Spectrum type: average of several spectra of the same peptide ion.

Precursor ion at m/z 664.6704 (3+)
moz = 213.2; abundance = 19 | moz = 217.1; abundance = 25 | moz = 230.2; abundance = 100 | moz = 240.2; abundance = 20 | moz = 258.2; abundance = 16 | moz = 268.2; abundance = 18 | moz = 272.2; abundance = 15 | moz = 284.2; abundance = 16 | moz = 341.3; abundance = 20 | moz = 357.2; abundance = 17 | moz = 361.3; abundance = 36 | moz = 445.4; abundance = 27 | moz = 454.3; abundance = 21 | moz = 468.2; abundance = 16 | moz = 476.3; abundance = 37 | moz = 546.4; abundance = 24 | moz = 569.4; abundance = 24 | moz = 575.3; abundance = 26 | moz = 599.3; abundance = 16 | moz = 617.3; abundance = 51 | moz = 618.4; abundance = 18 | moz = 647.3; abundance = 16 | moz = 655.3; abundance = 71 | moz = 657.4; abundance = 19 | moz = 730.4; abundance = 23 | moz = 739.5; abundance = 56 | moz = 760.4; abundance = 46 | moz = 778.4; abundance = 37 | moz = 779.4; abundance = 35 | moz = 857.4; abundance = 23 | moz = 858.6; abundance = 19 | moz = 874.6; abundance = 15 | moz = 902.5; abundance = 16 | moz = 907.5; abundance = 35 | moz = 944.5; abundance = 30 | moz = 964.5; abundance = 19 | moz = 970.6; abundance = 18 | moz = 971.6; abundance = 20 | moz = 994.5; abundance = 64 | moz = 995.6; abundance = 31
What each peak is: [(361.3, "y3"), (476.3, "y4"), (575.3, "y5"), (760.4, "y7"), (907.5, "y8"), (454.3, "y8 2+"), (994.5, "y9"), (874.6, "y16 2+"), (657.4, "b6"), (217.1, "a2"), (995.6, "y9 13C")]
Top candidate: MLNQGLQNVSFGQVN(deam)SVR
Certainty: very likely, 90%
Other candidates: none found
Protein's organism: Escherichia coli

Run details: Sample organism: Escherichia coli. Fragmentation was carried out by HCD. Expect fragment mass errors of up to 0.5 m/z.